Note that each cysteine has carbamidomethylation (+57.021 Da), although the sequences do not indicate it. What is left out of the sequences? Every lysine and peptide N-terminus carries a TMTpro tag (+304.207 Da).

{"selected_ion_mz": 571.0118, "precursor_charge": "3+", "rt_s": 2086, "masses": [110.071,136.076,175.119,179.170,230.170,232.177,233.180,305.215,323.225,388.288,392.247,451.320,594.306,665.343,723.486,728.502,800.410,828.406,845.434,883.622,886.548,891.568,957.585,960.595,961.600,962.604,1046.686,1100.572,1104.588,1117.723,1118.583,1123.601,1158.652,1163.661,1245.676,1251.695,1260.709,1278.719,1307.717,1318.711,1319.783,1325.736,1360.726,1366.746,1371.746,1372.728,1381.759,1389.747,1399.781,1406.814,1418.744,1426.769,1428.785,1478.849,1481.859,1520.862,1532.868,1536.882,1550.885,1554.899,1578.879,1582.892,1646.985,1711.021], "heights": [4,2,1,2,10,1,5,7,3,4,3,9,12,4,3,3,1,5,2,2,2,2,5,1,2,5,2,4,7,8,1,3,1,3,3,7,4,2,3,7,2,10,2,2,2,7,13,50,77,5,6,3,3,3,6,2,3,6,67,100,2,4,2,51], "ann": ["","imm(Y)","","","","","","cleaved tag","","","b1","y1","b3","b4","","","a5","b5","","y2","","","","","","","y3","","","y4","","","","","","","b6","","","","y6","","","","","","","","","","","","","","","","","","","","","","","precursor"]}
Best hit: SSDAYKK (confidence 90%)
Monoisotopic mass: 1710.0134 Da
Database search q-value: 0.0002
Source protein: Synaptosomal-associated protein 25 (Snap25, P60881)
Order not fixed by the main ion series: S2-D3

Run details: The sample under study is from Rattus norvegicus. Sample details: material: hippocampus; time: young adult (8 weeks old at start); tmt mix: ethanol gavage and water gavage rats; fraction: 12. Protein digestion was performed with trypsin. Acquisition was done on Q Exactive HF.